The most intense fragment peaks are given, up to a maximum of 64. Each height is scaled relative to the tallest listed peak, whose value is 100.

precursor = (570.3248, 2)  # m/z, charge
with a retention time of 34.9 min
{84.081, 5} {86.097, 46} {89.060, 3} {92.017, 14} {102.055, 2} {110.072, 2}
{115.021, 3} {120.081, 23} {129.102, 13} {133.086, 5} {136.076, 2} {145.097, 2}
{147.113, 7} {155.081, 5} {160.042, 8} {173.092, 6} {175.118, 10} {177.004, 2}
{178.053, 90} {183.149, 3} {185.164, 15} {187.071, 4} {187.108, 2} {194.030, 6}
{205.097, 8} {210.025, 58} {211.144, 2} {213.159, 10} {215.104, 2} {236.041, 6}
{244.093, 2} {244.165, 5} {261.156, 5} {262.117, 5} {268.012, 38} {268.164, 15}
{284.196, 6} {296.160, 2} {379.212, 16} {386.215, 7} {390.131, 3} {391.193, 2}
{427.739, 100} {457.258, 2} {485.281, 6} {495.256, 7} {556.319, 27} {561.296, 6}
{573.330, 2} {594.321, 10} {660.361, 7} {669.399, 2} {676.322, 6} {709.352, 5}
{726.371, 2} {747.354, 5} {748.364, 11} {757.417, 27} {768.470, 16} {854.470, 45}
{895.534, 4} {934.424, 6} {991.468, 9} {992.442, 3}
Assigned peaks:
ion	m/z
imm(K-17)	84.081
imm(L/I)	86.097
y1-18	129.102
a2	145.097
y1	147.113
b2-18	155.081
b2	173.092
internal-LP-28	183.149
internal-LP	211.144
y2	261.156
b3-18	268.164
y8^2	379.212
y9^2	427.739
y5-17	485.281
internal-PPSAAA	495.256
y6-17	556.319
y6	573.330
y7	660.361
y8	757.417
y9	854.470
Candidates:
* ATLPPSAAAVNK - almost certain
Chemical formula: C50H86N14O16
Cleavages seen: 7 of 11
From protein: Threonine synthase (RAM_34305, A0A9R0P324)
Protein positions: 406-417
Probably mixed in: FGGEADAVTDR, 2+, precursor 569.26. Ions: y1 175.118, b2 205.097, b3 262.117, y3 391.193, y5 561.296, y6 676.322

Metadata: organism=Amycolatopsis mediterranei S699. Recorded for this sample: material: cells. The proteins underwent trypsin digestion. Mass spectrometer used: Q Exactive.